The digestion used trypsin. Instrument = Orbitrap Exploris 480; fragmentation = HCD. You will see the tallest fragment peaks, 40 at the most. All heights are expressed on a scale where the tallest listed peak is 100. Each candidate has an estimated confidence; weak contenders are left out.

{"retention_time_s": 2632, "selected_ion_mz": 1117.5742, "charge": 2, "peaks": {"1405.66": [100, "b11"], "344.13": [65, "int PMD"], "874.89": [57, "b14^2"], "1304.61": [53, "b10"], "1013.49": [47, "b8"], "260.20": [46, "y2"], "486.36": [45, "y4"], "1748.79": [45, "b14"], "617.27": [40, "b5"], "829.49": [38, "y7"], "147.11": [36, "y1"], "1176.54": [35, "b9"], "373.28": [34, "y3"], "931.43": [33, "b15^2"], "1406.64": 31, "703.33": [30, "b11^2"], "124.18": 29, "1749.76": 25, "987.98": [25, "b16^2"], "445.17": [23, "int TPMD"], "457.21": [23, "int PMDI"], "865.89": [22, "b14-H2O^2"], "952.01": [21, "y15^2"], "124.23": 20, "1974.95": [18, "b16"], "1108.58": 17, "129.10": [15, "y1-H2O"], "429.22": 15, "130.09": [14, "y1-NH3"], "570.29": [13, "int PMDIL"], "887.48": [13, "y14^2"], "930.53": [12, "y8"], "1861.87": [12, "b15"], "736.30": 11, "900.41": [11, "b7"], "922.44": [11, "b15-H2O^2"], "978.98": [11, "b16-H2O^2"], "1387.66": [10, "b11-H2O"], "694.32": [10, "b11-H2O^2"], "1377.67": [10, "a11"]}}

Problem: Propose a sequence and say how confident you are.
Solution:
1. AMEERPWLYQTPMDILIK (confident, 99%)

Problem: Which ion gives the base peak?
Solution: The peak at m/z 1405.66 belongs to b11, i.e. the first 11 residues (AMEERPWLYQT), charge 1+.